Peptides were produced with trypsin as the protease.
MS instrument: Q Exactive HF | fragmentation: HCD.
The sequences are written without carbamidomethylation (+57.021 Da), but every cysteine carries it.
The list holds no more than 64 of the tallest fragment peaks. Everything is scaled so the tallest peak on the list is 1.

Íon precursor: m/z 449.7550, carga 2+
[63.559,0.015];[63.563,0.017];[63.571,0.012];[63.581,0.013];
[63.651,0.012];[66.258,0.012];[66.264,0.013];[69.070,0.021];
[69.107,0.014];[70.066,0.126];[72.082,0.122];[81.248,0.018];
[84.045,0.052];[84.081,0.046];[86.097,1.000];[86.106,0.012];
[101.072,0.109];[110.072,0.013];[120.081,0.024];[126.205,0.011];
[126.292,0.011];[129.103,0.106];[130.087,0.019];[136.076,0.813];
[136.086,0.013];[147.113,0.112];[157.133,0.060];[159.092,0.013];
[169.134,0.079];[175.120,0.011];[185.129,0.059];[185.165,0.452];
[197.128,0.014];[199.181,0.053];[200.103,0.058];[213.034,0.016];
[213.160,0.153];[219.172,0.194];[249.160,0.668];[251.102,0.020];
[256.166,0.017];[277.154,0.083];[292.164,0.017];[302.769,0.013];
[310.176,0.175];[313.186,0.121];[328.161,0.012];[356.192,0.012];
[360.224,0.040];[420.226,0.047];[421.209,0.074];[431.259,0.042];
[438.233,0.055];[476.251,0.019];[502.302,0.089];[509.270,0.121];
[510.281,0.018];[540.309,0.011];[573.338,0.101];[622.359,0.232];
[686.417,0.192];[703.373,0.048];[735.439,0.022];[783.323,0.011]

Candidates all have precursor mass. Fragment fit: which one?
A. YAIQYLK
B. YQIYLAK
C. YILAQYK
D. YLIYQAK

Option C: YILAQYK. Matched fragment ions of the b and y series: 3 for A, 2 for B, 7 for C and 5 for D.

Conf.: very high
Ions assigned:
immonium L/I: 86.097
immonium Y: 136.076
a2: 249.160
y5: 622.359
y2: 310.176
y4: 509.270
internal LAQ: 313.186
y1: 147.113
immonium Q: 101.072
y1-H2O: 129.103
b2: 277.154
y3-NH3: 421.209
internal LA-CO: 157.133
internal LA: 185.129
internal AQ: 200.103
y3: 438.233
immonium Q-NH3: 84.045
y3-H2O: 420.226
immonium K-NH3: 84.081
y6: 735.439
internal LAQY: 476.251
y1-NH3: 130.087
y2-H2O: 292.164
Looks chimeric with: IVLAAAGGVK, 2+, precursor 449.79. Ions: b2 213.160, y4 360.224, y5 431.259, y6 502.302, y7 573.338, y8 686.417